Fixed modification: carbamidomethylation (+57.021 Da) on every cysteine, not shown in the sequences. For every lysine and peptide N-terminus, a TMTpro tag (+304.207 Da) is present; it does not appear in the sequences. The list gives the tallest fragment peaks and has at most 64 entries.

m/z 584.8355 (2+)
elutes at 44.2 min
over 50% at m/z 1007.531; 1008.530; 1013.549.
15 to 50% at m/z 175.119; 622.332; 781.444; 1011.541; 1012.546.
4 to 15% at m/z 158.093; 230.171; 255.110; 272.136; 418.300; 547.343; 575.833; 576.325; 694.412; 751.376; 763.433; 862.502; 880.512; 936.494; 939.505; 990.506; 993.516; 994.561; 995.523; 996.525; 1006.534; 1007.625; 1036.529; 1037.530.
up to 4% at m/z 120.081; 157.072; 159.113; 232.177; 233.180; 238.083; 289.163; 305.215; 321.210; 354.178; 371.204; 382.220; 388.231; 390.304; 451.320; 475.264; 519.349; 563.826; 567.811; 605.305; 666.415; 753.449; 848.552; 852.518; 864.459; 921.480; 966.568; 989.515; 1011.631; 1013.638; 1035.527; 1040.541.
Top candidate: LEFSVNR (confidence 99%)
Modified residues: only the fixed ones
Elemental formula: C46[13C]7H86N12[15N]2O15
Calculated monoisotopic mass: 1167.6573 Da
Error: -0.7 ppm
Explained intensity: 32%
Precursor neutral mass: 1167.656 Da
Order taken from the database: none
What each peak is:
120.08 → immonium F
158.09 → y1-NH3
175.12 → y1
272.14 → y2-NH3
289.16 → y2
305.22 → whole tag
371.20 → y3-NH3
388.23 → y3
390.30 → a1
418.30 → b1
475.26 → y4
519.35 → a2
547.34 → b2
575.83 → p-H2O 2+
576.33 → p-NH3 2+
605.31 → y5-NH3
622.33 → y5
666.42 → a3
694.41 → b3
751.38 → y6
753.45 → a4
763.43 → b4-H2O
781.44 → b4
852.52 → a5
862.50 → b5-H2O
880.51 → b5
994.56 → b6

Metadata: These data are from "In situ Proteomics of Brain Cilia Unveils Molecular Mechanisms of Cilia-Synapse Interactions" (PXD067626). The sample analysed here came from Mus musculus. Sample details: extract: streptavidin-enriched biotinylated proteins; fraction: fraction 6. Cleavage enzyme: trypsin. Peptides were fragmented with HCD.